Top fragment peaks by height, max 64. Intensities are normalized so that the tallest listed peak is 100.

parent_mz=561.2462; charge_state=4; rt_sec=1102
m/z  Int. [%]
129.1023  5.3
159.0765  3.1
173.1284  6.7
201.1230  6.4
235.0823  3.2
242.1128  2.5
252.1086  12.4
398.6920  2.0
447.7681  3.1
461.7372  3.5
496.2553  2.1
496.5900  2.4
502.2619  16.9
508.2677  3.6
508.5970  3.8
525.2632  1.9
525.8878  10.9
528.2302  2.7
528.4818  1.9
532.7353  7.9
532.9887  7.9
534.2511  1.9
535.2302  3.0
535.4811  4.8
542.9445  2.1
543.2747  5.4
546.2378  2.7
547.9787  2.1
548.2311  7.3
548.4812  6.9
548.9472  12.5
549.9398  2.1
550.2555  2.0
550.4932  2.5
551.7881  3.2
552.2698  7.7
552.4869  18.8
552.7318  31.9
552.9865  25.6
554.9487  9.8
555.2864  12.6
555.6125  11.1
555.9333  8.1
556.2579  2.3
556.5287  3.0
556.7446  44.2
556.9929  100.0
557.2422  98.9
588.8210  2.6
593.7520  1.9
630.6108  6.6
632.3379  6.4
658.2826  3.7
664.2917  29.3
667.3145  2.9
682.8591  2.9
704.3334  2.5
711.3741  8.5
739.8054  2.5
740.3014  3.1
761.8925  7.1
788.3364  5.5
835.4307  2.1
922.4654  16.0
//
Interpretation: NHTGEKPYEC[Carbamidomethyl]TEC[Carbamidomethyl]DKAFR (confidence 0.90)
Monoisotopic mass: 2240.9579 Da | Error: -1.0 ppm | Explained intensity: 53% | Cleavages seen: 7 of 17 | Neutral mass: 2240.956 Da
Peak identities: 398.6920: y6++ | 593.7520: y9++ | 739.8054: y11++ | 788.3364: y12++ | 525.8878: y12+++ | 630.6108: y15+++ | 664.2917: y16+++ | 532.7353: y17++++ | 252.1086: b2 | 667.3145: b6 | 235.0823: b2-NH3 | 556.7446: prec-H2O++++ | 556.9929: prec-NH3++++ | 532.9887: y17++++ 13C | 557.2422: prec-NH3++++ 13C | 740.3014: y11++ 13C

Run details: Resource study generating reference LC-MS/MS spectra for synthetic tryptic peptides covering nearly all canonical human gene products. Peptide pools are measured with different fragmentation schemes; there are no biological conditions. Recorded for this sample: run type: standard. Tandem mass spectra were obtained by HCD. Origin: chemical peptide synthesis.